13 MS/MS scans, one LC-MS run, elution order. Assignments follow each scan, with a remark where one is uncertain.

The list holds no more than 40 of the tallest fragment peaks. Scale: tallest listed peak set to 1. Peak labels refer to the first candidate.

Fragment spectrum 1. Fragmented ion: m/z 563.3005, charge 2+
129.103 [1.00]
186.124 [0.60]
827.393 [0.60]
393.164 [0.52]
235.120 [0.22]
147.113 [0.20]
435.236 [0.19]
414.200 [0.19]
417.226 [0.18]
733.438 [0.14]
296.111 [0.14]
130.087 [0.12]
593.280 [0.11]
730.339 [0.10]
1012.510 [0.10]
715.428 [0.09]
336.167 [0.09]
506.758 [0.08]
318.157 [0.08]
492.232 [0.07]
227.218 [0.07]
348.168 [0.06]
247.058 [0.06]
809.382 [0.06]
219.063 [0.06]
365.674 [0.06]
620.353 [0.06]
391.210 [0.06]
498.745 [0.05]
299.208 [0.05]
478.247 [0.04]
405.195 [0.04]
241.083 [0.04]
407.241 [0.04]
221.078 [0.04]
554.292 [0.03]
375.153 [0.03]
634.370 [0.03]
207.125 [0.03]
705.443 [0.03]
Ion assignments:
147.113,y1
296.111,y2
393.164,y3
492.232,y4
593.280,y5
730.339,y6
365.674,y6++
827.393,y7
414.200,y7++
478.247,y8++
1012.510,y9
506.758,y9++
299.208,b3
634.370,b6
733.438,b7
129.103,y1-H2O
130.087,y1-NH3
375.153,y3-H2O
809.382,y7-H2O
405.195,y7-H2O++
715.428,b7-H2O
705.443,a7
554.292,parent-H2O++
186.124,int(GK)
207.125,int(PH-CO)
219.063,int(PC[+45.9877]-CO)
235.120,int(PH)
247.058,int(PC[+45.9877])
318.157,int(PHT-H2O)
336.167,int(PHT)
435.236,int(PHTV)
Possible identities:
1) IGKPHTVPC[+45.9877]K (highly likely, 90%)
Protein match: Small ribosomal subunit protein uS5 (rps2, Q6NWC3)

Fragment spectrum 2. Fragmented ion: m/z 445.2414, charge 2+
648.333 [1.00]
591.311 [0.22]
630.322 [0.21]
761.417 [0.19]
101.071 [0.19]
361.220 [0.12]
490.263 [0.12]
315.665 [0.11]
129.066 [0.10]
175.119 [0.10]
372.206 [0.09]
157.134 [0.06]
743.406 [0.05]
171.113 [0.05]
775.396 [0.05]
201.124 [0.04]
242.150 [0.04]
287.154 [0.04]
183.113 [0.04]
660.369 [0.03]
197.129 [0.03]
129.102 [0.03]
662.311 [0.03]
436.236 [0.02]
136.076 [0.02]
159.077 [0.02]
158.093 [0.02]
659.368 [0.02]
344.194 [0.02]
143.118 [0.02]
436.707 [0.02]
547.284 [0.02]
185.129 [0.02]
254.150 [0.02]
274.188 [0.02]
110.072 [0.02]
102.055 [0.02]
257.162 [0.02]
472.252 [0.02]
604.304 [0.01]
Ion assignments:
175.119,y1
274.188,y2
361.220,y3
490.263,y4
591.311,y5
648.333,y6
761.417,y7
129.066,b2
242.150,b3
158.093,y1-NH3
257.162,y2-NH3
344.194,y3-NH3
472.252,y4-H2O
287.154,y5-H2O++
630.322,y6-H2O
315.665,y6-H2O++
743.406,y7-H2O
372.206,y7-H2O++
101.071,a2
436.236,parent-H2O++
143.118,int(LG-CO)
157.134,int(AL-CO)
159.077,int(GT)
171.113,int(LG)
185.129,int(AL)
102.055,imm E
Possible identities:
1) GALGTESVR (almost certain, 99%)
Monoisotopic mass: 888.4665 Da
Backbone bonds with an ion: 7 of 8
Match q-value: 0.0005
Protein match: Dihydropteridine reductase (qdprb.4, A8KB38)

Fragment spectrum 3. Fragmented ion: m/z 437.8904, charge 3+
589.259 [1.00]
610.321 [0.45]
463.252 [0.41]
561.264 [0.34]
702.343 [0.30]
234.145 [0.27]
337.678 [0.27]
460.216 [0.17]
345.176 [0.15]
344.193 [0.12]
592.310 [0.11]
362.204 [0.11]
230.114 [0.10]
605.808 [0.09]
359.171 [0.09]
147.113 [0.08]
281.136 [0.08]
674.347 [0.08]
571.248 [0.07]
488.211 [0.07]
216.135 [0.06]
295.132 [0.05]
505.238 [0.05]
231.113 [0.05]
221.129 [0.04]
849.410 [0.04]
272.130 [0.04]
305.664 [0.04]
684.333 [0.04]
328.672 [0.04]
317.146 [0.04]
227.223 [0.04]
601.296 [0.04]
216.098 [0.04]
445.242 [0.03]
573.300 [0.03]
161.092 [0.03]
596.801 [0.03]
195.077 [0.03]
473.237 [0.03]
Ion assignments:
147.113,y1
234.145,y2
362.204,y3
463.252,y4
610.321,y5
305.664,y5++
605.808,y10++
460.216,b4
589.259,b5
295.132,b5++
702.343,b6
849.410,b7
216.135,y2-H2O
344.193,y3-H2O
345.176,y3-NH3
445.242,y4-H2O
592.310,y5-H2O
596.801,y10-H2O++
571.248,b5-H2O
684.333,b6-H2O
161.092,a2
561.264,a5
674.347,a6
216.098,int(QS)
230.114,int(TQ)
317.146,int(TQS)
359.171,int(SRD)
488.211,int(SRDE)
Possible identities:
1) TSRDEIFTQSK (almost certain, 99%)
Monoisotopic mass: 1310.6466 Da
Backbone bonds with an ion: 8 of 10
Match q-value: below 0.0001
Protein match: Myosin-10 isoform X1 (myh10, A0A8M3BA62)

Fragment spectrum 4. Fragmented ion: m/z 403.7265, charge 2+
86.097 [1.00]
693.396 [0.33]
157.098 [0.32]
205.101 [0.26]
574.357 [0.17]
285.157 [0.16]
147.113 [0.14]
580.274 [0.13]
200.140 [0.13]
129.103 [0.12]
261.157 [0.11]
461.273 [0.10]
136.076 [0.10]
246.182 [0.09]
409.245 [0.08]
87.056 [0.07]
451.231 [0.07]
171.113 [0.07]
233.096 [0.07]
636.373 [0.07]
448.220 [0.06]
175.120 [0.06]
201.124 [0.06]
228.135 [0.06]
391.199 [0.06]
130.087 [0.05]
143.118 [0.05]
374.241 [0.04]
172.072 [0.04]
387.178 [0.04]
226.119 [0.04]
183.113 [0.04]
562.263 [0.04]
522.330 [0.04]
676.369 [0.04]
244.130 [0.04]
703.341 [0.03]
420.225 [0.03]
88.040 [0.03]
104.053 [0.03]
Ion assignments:
147.113,y1
261.157,y2
374.241,y3
461.273,y4
574.357,y5
233.096,b2
129.103,y1-H2O
130.087,y1-NH3
244.130,y2-NH3
205.101,a2
183.113,int(LS-H2O)
200.140,int(LN-CO)
201.124,int(LS)
228.135,int(LN)
86.097,imm L/I
87.056,imm N
104.053,imm M
Possible identities:
1) TMLSLNK (almost certain, 99%)
Monoisotopic mass: 805.4368 Da
Backbone bonds with an ion: 5 of 6
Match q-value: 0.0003
Protein match: Trifunctional enzyme subunit beta, mitochondrial (hadhb, Q7ZTH6)
Looks chimeric with: LGNLYVK, 2+, precursor 403.74. Ions: b2 171.113, y2 246.182, b3 285.157, y3 409.245, y4 522.330, y5 636.373, y6 693.396

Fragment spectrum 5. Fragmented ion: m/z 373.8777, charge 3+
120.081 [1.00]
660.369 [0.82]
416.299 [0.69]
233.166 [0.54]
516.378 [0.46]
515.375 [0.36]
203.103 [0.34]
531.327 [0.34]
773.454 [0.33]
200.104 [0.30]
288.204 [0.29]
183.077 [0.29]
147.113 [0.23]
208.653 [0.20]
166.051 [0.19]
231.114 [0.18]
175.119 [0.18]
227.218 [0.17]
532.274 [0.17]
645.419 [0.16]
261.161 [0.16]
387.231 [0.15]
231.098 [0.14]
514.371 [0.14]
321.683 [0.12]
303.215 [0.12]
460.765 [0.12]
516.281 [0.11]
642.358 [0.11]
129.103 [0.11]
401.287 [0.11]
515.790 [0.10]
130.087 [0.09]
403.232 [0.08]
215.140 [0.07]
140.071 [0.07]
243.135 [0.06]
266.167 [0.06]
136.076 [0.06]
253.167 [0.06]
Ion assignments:
147.113,y1
303.215,y2
416.299,y3
208.653,y3++
531.327,y4
266.167,y4++
660.369,y5
773.454,y6
387.231,y6++
460.765,y7++
200.104,b2
129.103,y1-H2O
130.087,y1-NH3
642.358,y5-H2O
321.683,y5-H2O++
515.790,y8-H2O++
516.281,y8-NH3++
183.077,b2-NH3
215.140,int(LE-CO)
233.166,int(FL-CO)
243.135,int(LE)
261.161,int(FL)
120.081,imm F
Possible identities:
1) AQFLEDIRK (almost certain, 99%)
Monoisotopic mass: 1118.6084 Da
Backbone bonds with an ion: 7 of 8
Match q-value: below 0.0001
Protein match: 6-phosphogluconate dehydrogenase, decarboxylating (pgd, F1Q883)

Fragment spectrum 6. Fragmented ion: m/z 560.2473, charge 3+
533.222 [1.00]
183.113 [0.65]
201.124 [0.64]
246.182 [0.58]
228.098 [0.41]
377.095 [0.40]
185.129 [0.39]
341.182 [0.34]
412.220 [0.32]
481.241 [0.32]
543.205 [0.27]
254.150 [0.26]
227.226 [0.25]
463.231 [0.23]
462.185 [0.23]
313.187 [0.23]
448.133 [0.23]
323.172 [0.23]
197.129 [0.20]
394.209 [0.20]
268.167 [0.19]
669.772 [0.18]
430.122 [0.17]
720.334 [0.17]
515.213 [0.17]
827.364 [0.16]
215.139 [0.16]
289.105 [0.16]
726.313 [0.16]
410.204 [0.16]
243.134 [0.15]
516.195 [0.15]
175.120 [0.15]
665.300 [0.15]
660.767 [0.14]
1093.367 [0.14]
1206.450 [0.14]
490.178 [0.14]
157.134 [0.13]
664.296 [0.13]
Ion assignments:
246.182,y2
664.296,y6
827.364,y7
660.767,y11-NH3++
201.124,a2
Possible identities:
1) EVLEEDHYGMDDVK (about even, 60%)

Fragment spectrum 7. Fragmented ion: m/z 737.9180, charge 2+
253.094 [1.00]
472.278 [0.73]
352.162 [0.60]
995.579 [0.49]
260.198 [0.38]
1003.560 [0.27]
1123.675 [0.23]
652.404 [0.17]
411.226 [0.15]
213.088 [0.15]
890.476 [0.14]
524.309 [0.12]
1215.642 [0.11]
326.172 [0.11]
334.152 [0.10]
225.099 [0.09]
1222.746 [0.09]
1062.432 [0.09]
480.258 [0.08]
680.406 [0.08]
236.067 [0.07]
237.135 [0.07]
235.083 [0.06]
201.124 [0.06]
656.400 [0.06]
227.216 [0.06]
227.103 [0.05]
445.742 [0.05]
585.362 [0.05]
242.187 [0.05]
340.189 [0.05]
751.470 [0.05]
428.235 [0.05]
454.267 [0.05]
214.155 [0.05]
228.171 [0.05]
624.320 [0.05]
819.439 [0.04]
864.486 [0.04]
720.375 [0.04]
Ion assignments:
260.198,y2
472.278,y4
585.362,y5
656.400,y6
995.579,y9
1123.675,y10
1222.746,y11
680.406,y12++
253.094,b2
352.162,b3
480.258,b4
819.439,b7
890.476,b8
445.742,b8++
1003.560,b9
1215.642,b11
242.187,y2-H2O
454.267,y4-H2O
751.470,y7-H2O
235.083,b2-H2O
334.152,b3-H2O
225.099,a2
213.088,int(PD)
227.103,int(PE)
228.171,int(VK)
237.135,int(HV)
326.172,int(IPD)
340.189,int(PEI)
411.226,int(PEIA)
524.309,int(PEIAI)
Possible identities:
1) DHVKPEIAIPDLK (almost certain, 99%)
Monoisotopic mass: 1473.8191 Da
Backbone bonds with an ion: 8 of 12
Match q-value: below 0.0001

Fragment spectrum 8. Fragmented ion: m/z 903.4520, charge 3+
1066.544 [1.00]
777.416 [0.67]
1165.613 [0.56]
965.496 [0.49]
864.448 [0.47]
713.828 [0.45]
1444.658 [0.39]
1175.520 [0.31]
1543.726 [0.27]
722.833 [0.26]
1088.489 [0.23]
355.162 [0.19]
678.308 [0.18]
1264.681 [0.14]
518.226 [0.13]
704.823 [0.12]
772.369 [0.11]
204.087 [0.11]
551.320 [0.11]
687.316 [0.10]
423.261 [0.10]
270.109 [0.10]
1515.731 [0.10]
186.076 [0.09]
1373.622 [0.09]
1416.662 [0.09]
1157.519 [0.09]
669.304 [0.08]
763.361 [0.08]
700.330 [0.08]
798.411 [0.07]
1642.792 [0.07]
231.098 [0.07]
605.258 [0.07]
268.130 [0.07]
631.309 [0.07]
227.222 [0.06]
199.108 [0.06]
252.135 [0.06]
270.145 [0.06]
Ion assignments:
423.261,y3
551.320,y4
777.416,y6
864.448,y7
965.496,y8
1066.544,y9
1165.613,y10
1264.681,y11
1088.489,b10
1175.520,b11
1373.622,b13
687.316,b13++
1444.658,b14
722.833,b14++
1543.726,b15
772.369,b15++
1642.792,b16
270.109,b3-H2O
1157.519,b11-H2O
678.308,b13-H2O++
713.828,b14-H2O++
763.361,b15-H2O++
1416.662,a14
1515.731,a15
199.108,int(PT)
231.098,int(TE)
252.135,int(PTA-H2O)
270.145,int(PTA)
355.162,int(PEQ)
518.226,int(PEQY)
631.309,int(PEQYI)
Possible identities:
1) GTETEEVRADSPTAVVTTSPEQYIK (highly likely, 90%)
Monoisotopic mass: 2707.3188 Da
Backbone bonds with an ion: 11 of 24
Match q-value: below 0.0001
Protein match: Eukaryotic translation initiation factor 4E family member 1c isoform X1 (eif4e1c, A0AC58H109)

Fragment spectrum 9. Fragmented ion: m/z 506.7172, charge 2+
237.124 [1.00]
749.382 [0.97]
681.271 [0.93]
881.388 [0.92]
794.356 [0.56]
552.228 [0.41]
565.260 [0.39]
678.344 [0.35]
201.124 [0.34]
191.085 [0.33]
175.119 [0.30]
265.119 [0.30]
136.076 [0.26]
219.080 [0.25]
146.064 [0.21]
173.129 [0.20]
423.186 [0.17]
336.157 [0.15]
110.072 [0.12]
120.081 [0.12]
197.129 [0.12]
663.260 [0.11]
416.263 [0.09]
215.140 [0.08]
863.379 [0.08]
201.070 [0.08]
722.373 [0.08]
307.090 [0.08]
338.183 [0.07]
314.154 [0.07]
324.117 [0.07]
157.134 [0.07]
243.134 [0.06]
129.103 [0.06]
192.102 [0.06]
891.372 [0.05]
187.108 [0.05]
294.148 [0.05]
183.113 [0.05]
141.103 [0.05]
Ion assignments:
175.119,y1
324.117,y2
423.186,y3
552.228,y4
681.271,y5
794.356,y6
881.388,y7
219.080,b2
307.090,y2-NH3
663.260,y5-H2O
863.379,y7-H2O
201.070,b2-H2O
314.154,b3-H2O
191.085,a2
173.129,int(SI-CO)
183.113,int(SI-H2O)
201.124,int(SI)
215.140,int(IE-CO)
243.134,int(IE)
Possible identities:
1) MSIEEVC[+45.9877]R (highly likely, 90%)
Protein match: Sodium/potassium-transporting ATPase subunit alpha (atp1a3a, Q6P271)

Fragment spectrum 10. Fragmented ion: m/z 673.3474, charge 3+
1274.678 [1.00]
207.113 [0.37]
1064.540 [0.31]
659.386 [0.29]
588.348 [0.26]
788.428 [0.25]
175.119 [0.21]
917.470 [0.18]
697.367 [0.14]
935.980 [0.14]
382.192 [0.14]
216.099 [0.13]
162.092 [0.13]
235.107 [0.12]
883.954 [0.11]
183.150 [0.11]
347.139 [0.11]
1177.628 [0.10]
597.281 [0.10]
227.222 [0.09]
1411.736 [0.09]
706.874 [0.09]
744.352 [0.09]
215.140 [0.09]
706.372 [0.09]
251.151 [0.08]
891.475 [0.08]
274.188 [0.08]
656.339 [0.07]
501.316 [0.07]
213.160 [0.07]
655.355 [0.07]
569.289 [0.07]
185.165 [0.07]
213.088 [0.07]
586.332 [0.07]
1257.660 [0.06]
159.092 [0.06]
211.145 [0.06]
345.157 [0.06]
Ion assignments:
175.119,y1
274.188,y2
501.316,y4
588.348,y5
659.386,y6
788.428,y7
917.470,y8
1064.540,y9
1177.628,y10
1274.678,y11
1411.736,y12
706.372,y12++
935.980,y16++
235.107,b2
744.352,b6
1257.660,y11-NH3
697.367,y12-H2O++
883.954,y15-NH3++
345.157,b3-H2O
207.113,a2
183.150,int(PI-CO)
185.165,int(IV-CO)
211.145,int(PI)
213.160,int(IV)
216.099,int(SQ)
251.151,int(LH)
347.139,int(SQM)
382.192,int(MLH)
706.874,y12++ isotope
Possible identities:
1) FSQMLHPIFEEASNIVR (almost certain, 99%)
Monoisotopic mass: 2017.0091 Da
Backbone bonds with an ion: 13 of 16
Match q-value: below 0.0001
Protein match: Endoplasmic reticulum protein 44 (erp44, Q6P3G9)

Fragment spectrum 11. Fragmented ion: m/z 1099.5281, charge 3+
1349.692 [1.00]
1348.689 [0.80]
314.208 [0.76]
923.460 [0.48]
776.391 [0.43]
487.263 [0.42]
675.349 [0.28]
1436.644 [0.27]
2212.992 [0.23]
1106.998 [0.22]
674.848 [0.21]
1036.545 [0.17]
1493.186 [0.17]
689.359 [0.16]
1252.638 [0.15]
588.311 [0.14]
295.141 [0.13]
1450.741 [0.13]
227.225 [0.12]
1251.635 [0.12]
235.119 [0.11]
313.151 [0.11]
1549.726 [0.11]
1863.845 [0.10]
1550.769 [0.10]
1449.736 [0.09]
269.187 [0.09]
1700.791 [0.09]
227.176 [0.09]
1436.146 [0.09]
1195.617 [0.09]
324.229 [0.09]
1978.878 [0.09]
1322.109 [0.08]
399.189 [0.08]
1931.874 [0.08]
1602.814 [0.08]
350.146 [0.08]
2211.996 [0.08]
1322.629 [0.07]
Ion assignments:
487.263,y5
588.311,y6
689.359,y7
776.391,y8
923.460,y9
1036.545,y10
1251.635,y13
1348.689,y14
674.848,y14++
1449.736,y15
2211.996,y21
314.208,b3
227.176,int(LI)
235.119,int(PH)
313.151,int(TPGG)
350.146,int(PHD)
675.349,y14++ isotope
1252.638,y13 isotope
1349.692,y14 isotope
1450.741,y15 isotope
Possible identities:
1) TVLINDSTQLPHDYC[+45.9877]TTPGGTLFSTTPGGTR (highly likely, 90%)
Protein match: Eukaryotic translation initiation factor 4E-binding protein 2 (eif4ebp2, Q6NYL2)

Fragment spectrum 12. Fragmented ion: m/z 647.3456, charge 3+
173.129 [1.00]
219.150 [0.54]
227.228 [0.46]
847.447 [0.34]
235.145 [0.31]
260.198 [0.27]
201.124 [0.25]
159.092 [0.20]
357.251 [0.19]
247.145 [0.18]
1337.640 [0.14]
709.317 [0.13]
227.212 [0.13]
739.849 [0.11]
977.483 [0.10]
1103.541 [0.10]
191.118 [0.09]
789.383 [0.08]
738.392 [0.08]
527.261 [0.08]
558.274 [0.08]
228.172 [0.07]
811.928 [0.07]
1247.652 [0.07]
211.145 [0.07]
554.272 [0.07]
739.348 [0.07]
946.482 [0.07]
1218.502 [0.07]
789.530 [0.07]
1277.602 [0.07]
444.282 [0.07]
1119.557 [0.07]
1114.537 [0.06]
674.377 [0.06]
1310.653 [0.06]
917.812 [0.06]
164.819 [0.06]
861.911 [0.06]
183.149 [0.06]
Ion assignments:
260.198,y2
357.251,y3
444.282,y4
738.392,y12++
811.928,y13++
847.447,y14++
247.145,b2
219.150,a2
Possible identities:
1) FVAFEVLREEEFSPLK (highly likely, 90%)
Monoisotopic mass: 1939.0091 Da
Backbone bonds with an ion: 6 of 15
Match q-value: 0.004
Protein match: UDP-N-acetylhexosamine pyrophosphorylase-like protein 1 (uap1l1, Q7ZWD4)

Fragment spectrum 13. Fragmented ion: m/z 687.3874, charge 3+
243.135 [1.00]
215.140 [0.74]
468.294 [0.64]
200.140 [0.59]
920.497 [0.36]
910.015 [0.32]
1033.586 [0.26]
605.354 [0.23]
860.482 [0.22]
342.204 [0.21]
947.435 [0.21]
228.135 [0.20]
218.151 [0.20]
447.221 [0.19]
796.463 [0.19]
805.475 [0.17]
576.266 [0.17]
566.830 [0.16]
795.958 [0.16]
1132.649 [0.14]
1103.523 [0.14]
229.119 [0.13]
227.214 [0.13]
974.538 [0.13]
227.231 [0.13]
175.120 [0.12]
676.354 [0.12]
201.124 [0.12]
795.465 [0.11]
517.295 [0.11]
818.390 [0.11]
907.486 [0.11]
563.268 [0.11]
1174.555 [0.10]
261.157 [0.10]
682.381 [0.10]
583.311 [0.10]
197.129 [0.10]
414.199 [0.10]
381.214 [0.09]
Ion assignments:
218.151,y2
381.214,y3
583.311,y5
682.381,y6
795.465,y7
243.135,b2
342.204,b3
200.140,y2-H2O
201.124,y2-NH3
215.140,a2
Possible identities:
1) LEVEWERLPIIVTTYAK (highly likely, 90%)
Monoisotopic mass: 2059.1354 Da
Backbone bonds with an ion: 7 of 16
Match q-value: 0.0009

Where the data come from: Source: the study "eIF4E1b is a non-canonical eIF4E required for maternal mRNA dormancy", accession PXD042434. The sample derives from Danio rerio. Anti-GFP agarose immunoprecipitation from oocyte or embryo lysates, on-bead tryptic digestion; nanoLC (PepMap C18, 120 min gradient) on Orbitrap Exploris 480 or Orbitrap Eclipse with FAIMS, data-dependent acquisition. Digestion of the proteins employed trypsin. Fragmentation technique: HCD.